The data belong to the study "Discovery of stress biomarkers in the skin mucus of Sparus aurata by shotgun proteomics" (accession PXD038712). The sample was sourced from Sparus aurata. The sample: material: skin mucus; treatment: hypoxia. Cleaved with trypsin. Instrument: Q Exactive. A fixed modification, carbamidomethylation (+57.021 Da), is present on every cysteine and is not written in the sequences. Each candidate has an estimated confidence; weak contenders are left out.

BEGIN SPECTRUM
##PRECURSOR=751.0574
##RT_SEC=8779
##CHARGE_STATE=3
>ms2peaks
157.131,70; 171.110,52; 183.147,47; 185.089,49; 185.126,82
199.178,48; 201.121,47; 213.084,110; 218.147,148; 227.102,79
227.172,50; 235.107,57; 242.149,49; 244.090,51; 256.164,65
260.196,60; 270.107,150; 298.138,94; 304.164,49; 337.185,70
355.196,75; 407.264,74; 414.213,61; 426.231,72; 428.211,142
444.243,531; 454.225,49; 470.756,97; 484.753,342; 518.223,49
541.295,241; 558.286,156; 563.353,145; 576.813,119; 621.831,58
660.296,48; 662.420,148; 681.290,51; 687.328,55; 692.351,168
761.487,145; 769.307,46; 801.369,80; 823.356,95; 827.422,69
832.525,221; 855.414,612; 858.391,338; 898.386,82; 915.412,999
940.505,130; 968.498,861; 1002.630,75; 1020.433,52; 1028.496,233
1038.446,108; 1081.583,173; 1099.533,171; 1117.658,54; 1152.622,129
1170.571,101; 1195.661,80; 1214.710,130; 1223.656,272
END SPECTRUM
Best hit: MRYVAAYLLAALGGNENPEAK
Assignment confidence: 99%
Mods: none
Molecular formula: C100H159N27O30S
Precursor mass error: +1.6 ppm
Intensity explained: 75%
Bond coverage: 13 of 20
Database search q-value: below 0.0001
Protein: Large ribosomal subunit protein P2 (LOC115579752, A0A671TSZ7)
Location: 1-21
Protein's organism: Sparus aurata
Order not fixed by the main ion series: M1-A6, P18-E19, A20-K21
Annotated peaks: int(LA-CO) at 157.13, int(VA) at 171.11, int(LA) at 185.13, int(LL-CO) at 199.18, y2-NH3 at 201.12, y2 at 218.15, int(PE) at 227.10, int(LL) at 227.17, int(AY) at 235.11, int(VAA) at 242.15, int(NE) at 244.09, int(LAA) at 256.16, int(PEA) at 298.14, y4-H2O at 426.23, b7^2 at 428.21, y4 at 444.24, b8^2 at 484.75, b9^2 at 541.30, y5 at 558.29, b10^2 at 576.81, y6 at 687.33, b6 at 692.35, y7 at 801.37, a7 at 827.42, b7 at 855.41, y8 at 858.39, y9-NH3 at 898.39, y9 at 915.41, a8 at 940.51, b8 at 968.50, y10 at 1028.50, b9 at 1081.58, y11 at 1099.53, b10 at 1152.62, y12 at 1170.57, a11 at 1195.66, b11 at 1223.66